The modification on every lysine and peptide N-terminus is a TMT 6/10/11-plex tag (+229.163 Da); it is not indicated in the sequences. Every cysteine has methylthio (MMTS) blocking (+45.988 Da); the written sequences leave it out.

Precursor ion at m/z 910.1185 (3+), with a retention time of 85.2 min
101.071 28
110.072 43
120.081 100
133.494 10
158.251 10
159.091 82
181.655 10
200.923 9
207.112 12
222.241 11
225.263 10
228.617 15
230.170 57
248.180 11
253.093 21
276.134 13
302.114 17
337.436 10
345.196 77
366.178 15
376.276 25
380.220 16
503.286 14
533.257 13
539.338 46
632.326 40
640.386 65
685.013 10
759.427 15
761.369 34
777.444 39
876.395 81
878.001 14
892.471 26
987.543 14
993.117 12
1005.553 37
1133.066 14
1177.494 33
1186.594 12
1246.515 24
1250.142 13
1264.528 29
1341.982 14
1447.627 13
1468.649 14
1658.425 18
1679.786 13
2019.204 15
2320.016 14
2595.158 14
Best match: N[Deamidated]GMVEDWDSFQAILDHTYK
Probability: 99%
Competing matches: n/a
Modified residues: deamidation on N1
Theoretical neutral mass: 2727.3256 Da
Bonds covered: 13 of 18
From protein: Actin-like protein 6A (ACTL6A, G1TEN1)
Position in protein: 90-108
Species: Oryctolagus cuniculus
Order taken from the database: G2-M3, W7-D8, F10-I13
Fragment annotation:
  101.071 imm. Q
  110.072 imm. H
  120.081 imm. F
  159.091 imm. W
  230.170 intact tag
  253.093 internal-DH
  276.134 internal-FQ
  302.114 internal-DW
  345.196 b1+
  366.178 internal-LDH
  376.276 y1+
  380.220 y4-H2O++
  503.286 y6++
  533.257 b3+
  539.338 y2+
  632.326 b4+
  640.386 y3+
  759.427 y4-H2O+
  761.369 b5+
  777.444 y4+
  876.395 b6+
  892.471 y5+
  987.543 y6-H2O+
  1005.553 y6+
  1177.494 b8+
  1246.515 b9-H2O+
  1264.528 b9+

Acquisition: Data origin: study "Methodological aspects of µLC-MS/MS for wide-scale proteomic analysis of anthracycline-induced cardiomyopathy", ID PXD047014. Sampled organism(s): Oryctolagus cuniculus. Experimental condition: strain: New Zealand White; material: left ventricular myocardium; tmt channels: daunorubicin-treated and saline control, 3 animals each. The peptides result from digestion with trypsin. Fragment spectra were generated by HCD and measured on Q Exactive.